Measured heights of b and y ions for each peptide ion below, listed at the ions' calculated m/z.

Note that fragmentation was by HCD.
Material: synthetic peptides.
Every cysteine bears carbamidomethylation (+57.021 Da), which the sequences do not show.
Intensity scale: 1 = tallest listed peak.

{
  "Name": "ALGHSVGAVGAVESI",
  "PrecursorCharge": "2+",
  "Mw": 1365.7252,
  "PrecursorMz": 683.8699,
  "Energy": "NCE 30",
  "mzs": [110.071, 132.102, 185.128, 219.134, 347.188, 348.177, 379.209, 396.722, 425.233, 447.245, 460.751, 466.241, 510.285, 518.282, 565.309, 574.807, 575.304, 618.323, 622.331, 648.351, 674.372, 693.368, 792.436, 849.458, 920.495, 1019.563, 1148.606, 1182.611, 1235.638],
  "intensities": [0.022, 0.277, 0.013, 0.685, 0.009, 0.136, 0.049, 0.033, 0.335, 0.113, 0.472, 0.075, 0.146, 0.010, 0.153, 0.060, 0.038, 0.029, 0.079, 0.019, 0.036, 0.273, 0.403, 0.297, 1.000, 0.377, 0.227, 0.010, 0.022],
  "label": ["imm H", "y1", "b2", "y2", "b8++", "y3", "b4", "b9++", "b10++", "y4", "b11++", "b5", "b12++", "y5", "b6", "b13++", "y6", "b14++", "b7", "y14++", "y7", "b8", "b9", "b10", "b11", "b12", "b13", "y13", "b14"]
}

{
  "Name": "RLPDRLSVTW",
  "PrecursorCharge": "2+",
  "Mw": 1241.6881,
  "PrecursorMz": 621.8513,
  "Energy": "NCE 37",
  "mzs": [205.097, 270.192, 306.145, 319.690, 376.232, 381.219, 419.748, 469.283, 482.272, 487.259, 519.806, 605.329, 638.373, 761.430, 838.489, 876.457, 973.510, 1086.594],
  "intensities": [0.533, 0.211, 0.551, 0.277, 0.030, 0.017, 0.220, 0.159, 0.794, 0.024, 0.324, 0.020, 0.017, 0.704, 0.022, 0.031, 1.000, 0.367],
  "label": ["y1", "b2", "y2", "b5++", "b6++", "y6++", "b7++", "b8++", "b4", "y8++", "b9++", "y5", "b5", "y6", "b7", "y7", "y8", "y9"]
}

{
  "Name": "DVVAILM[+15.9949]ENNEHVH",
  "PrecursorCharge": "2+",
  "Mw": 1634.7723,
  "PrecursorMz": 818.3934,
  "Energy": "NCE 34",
  "mzs": [156.077, 215.103, 255.145, 314.171, 385.208, 392.204, 439.691, 498.292, 513.209, 521.247, 569.751, 611.376, 626.293, 635.290, 661.812, 711.346, 749.333, 758.412, 878.375, 1025.411, 1138.495, 1251.579, 1322.616, 1421.684],
  "intensities": [0.215, 0.835, 0.084, 1.000, 0.784, 0.191, 0.003, 0.121, 0.048, 0.048, 0.061, 0.021, 0.019, 0.048, 0.014, 0.006, 0.090, 0.004, 0.124, 0.129, 0.143, 0.045, 0.042, 0.009],
  "label": ["y1", "b2", "y2", "b3", "b4", "y3", "y7++", "b5", "y8++", "y4", "y9++", "b6", "y10++", "y5", "y11++", "y12++", "y6", "b7", "y7", "y8", "y9", "y10", "y11", "y12"]
}

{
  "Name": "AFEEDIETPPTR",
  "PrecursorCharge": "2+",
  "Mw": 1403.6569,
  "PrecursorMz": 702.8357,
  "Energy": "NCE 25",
  "mzs": [175.119, 219.113, 276.167, 348.155, 373.219, 470.272, 477.198, 529.262, 571.320, 592.225, 593.783, 667.317, 700.362, 705.309, 813.446, 834.352, 928.473, 935.399, 1032.452, 1057.516, 1186.559, 1230.552],
  "intensities": [0.030, 0.275, 0.007, 0.138, 0.052, 1.000, 0.075, 0.006, 0.426, 0.188, 0.043, 0.028, 0.613, 0.136, 0.208, 0.076, 0.298, 0.133, 0.006, 0.267, 0.220, 0.005],
  "label": ["y1", "b2", "y2", "b3", "y3", "y4", "b4", "y9++", "y5", "b5", "y10++", "y11++", "y6", "b6", "y7", "b7", "y8", "b8", "b9", "y9", "y10", "b11"]
}

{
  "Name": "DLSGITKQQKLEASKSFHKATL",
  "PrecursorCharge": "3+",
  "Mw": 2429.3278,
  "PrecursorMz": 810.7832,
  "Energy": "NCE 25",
  "mzs": [229.118, 233.150, 316.150, 373.172, 432.282, 545.306, 606.851, 716.409, 803.441, 814.454, 857.970, 858.476, 922.523, 931.505, 973.047, 1000.034, 1018.568, 1064.081, 1099.600, 1099.611, 1101.616, 1218.648],
  "intensities": [0.406, 0.254, 0.244, 0.314, 0.261, 0.258, 0.328, 0.209, 0.389, 0.509, 0.171, 0.393, 0.211, 0.222, 1.000, 0.281, 0.253, 0.305, 0.188, 0.188, 0.696, 0.201],
  "label": ["b2", "y2", "b3", "b4", "y4", "y10++", "b11++", "y6", "y7", "b15++", "b16++", "y15++", "y16++", "b17++", "y17++", "b18++", "y9", "b19++", "b20++", "b10", "y20++", "y11"]
}

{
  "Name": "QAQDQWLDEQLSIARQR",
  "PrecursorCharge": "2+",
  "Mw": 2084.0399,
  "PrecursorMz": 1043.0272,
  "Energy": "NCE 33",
  "mzs": [175.119, 200.103, 303.178, 328.162, 443.188, 486.291, 530.316, 550.812, 571.247, 608.326, 664.868, 730.432, 757.326, 757.907, 821.937, 843.516, 879.450, 943.479, 971.574, 978.998, 985.437, 1100.617, 1215.644],
  "intensities": [0.129, 0.036, 0.064, 0.036, 0.065, 0.051, 0.016, 0.348, 0.016, 0.039, 0.015, 0.033, 0.012, 0.072, 1.000, 0.013, 0.078, 0.070, 0.051, 0.036, 0.085, 0.373, 0.038],
  "label": ["y1", "b2", "y2", "b3", "b4", "y8++", "y4", "y9++", "b5", "y10++", "y11++", "y6", "b6", "y12++", "y13++", "y7", "y14++", "y15++", "y8", "y16++", "b8", "y9", "y10"]
}

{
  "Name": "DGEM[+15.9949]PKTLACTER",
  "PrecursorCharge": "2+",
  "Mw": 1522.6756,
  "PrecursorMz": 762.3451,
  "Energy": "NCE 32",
  "mzs": [173.056, 175.119, 302.098, 449.134, 538.282, 565.240, 611.800, 636.277, 704.832, 749.361, 775.329, 850.409, 978.504, 1075.556],
  "intensities": [0.061, 0.139, 0.457, 0.101, 0.400, 0.138, 0.297, 0.303, 0.311, 0.279, 0.111, 0.614, 0.127, 1.000],
  "label": ["b2", "y1", "b3", "b4", "y9++", "y4", "y10++", "y5", "y12++", "y6", "b7", "y7", "y8", "y9"]
}

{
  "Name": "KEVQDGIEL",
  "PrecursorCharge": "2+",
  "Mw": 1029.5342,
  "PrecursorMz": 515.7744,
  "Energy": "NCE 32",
  "mzs": [132.102, 258.145, 261.145, 300.653, 329.164, 357.213, 485.272, 600.299, 657.320, 770.404, 899.447],
  "intensities": [1.000, 0.105, 0.092, 0.095, 0.045, 0.159, 0.195, 0.184, 0.657, 0.779, 0.387],
  "label": ["y1", "b2", "y2", "b5++", "b6++", "b3", "b4", "b5", "b6", "b7", "b8"]
}